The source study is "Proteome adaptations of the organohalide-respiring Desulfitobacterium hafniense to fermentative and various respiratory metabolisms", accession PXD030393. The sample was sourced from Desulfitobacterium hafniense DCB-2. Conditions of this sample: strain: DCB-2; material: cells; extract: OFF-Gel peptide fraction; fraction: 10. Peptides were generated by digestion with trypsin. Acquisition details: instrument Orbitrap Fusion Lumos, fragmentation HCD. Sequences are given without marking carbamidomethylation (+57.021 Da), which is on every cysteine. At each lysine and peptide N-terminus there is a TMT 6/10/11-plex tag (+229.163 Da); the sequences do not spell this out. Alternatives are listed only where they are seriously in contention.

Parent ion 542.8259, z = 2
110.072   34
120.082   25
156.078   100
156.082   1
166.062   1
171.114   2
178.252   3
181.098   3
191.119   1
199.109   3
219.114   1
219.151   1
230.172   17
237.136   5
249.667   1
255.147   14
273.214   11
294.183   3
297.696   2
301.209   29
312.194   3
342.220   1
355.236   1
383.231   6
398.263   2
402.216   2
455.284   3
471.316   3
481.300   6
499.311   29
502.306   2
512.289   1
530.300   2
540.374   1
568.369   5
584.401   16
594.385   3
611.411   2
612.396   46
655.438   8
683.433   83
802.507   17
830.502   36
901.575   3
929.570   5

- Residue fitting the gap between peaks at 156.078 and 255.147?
  The interval measures 99.069 and matches valine (V), residue mass 99.068.

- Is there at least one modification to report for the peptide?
  The answer is no.

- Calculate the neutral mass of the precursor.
  Computed: 1083.637 Da. Method: (m/z − 1.00728) × 2.

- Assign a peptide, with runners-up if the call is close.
  APTIAFVH (high, 99%)

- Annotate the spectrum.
  156.078 = y1, 255.147 = y2, 402.216 = y3, 301.209 = b1, 398.263 = b2, 499.311 = b3, 612.396 = b4, 683.433 = b5, 830.502 = b6, 929.570 = b7, 237.136 = y2-H2O, 481.300 = b3-H2O, 594.385 = b4-H2O, 273.214 = a1, 471.316 = a3, 584.401 = a4, 655.438 = a5, 802.507 = a6, 901.575 = a7, 171.114 = internal-PT-CO, 181.098 = internal-PT-H2O, 191.119 = internal-AF-CO, 199.109 = internal-PT, 219.114 = internal-AF, 294.183 = internal-PTI-H2O, 312.194 = internal-PTI, 383.231 = internal-PTIA, 530.300 = internal-PTIAF, 110.072 = imm(H), 120.082 = imm(F), 230.172 = intact tag

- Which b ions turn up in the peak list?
  b1, b2, b3, b4, b5, b6 and b7.

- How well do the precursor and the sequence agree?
  Compared with the calculated m/z (542.8213), the error amounts to +8.5 ppm.